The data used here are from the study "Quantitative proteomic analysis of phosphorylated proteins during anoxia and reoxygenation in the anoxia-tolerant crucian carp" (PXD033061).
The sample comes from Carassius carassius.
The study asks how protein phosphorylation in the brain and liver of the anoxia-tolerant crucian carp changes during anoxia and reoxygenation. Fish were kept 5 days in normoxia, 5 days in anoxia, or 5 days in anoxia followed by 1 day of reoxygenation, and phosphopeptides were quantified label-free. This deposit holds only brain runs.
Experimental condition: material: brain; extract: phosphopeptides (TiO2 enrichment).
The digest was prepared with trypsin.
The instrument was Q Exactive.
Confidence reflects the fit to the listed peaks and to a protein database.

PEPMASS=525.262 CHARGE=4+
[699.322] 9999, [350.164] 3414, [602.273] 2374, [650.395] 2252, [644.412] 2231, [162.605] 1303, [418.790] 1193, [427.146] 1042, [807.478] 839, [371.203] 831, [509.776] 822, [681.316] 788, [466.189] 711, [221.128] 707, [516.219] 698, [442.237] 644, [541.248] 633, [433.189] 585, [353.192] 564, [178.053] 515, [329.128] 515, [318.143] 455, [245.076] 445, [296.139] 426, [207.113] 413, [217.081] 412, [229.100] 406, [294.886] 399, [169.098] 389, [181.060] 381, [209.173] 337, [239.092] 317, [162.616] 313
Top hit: DKKLPMGFTFSFPC[Carbamidomethyl]AHSK
Assignment confidence: fairly confident, 90%
Modified residues: carbamidomethylation on C14
Monoisotopic mass: 2097.0176 Da
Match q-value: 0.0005
Order taken from the database: D1-T9, F10-F12, H16-K18
Identified fragments:
ion	m/z
y6	699.322
y6++	350.164
y5	602.273
y3	371.203
b9++	509.776
y6-H2O	681.316
int. PC[Carbamidomethyl]AH	466.189
y4	442.237
int. PMGF	433.189
y3-H2O	353.192
int. PC[Carbamidomethyl]A	329.128
int. PM	229.100